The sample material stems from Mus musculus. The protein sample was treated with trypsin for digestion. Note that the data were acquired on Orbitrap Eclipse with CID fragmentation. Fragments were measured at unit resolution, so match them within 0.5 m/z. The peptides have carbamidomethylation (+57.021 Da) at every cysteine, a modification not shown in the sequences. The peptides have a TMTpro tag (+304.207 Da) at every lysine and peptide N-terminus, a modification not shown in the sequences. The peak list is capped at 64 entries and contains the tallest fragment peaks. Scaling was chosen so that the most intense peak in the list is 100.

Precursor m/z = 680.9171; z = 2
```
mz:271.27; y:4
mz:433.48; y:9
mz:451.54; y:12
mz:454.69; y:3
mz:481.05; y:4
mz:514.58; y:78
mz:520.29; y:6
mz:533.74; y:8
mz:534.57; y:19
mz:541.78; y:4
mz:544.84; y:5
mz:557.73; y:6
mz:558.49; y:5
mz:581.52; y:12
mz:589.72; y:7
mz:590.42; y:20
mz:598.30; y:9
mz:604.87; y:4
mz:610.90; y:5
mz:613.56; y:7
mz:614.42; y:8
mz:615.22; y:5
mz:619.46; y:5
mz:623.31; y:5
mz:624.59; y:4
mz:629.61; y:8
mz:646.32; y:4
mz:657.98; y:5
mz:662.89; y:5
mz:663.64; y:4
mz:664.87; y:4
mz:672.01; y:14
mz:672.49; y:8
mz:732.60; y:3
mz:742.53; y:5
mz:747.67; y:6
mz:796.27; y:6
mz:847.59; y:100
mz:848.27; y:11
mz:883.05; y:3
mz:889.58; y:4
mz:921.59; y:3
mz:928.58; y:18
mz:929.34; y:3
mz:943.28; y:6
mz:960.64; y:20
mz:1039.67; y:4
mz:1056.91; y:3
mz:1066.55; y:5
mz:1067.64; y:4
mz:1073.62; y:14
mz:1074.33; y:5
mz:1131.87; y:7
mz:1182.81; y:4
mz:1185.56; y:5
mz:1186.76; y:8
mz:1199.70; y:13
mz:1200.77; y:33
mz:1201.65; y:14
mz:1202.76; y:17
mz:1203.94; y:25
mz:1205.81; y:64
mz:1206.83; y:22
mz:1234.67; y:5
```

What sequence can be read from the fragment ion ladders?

The precursor m/z of 680.9171 at charge 2+ translates to a neutral mass of 1359.820 Da.

Reading the y ions from the C-terminus, with water plus a proton (19.018) as the start:
y ion 514.58: +495.56 = an unread stretch
y ion 629.61: +115.03 = D
y ion 742.53: +112.92 = L/I
y ion 928.58: +186.05 = W
Spacing between the final y ion and MH+: 432.25 = Q with the terminal +304.21

b ladder from the N-terminus, baseline proton = 1.007:
b1 433.48: +432.47 = Q with the terminal +304.21
b2 619.46: +185.98 = W
b3 732.60: +113.14 = L/I
b4 847.59: +114.99 = D
b5 960.64: +113.05 = L/I
b6 1073.62: +112.98 = L/I
b7 1186.76: +113.14 = L/I
Going from the last b ion to the whole peptide (MH+ minus water): 156.06 = R

The sequence assigned to this spectrum is QWIDLLLR, and its computed mass is 1359.820 Da. The masses do not tell L from I, so that choice is not read from the ladders.

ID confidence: 99%
Fragment assignments: 271.27 is y2-NH3, 433.48 is b1, 514.58 is y4, 619.46 is b2, 629.61 is y5, 672.01 is precursor-H2O 2+, 732.60 is b3, 742.53 is y6, 847.59 is b4, 928.58 is y7, 960.64 is b5, 1073.62 is b6, 1186.76 is b7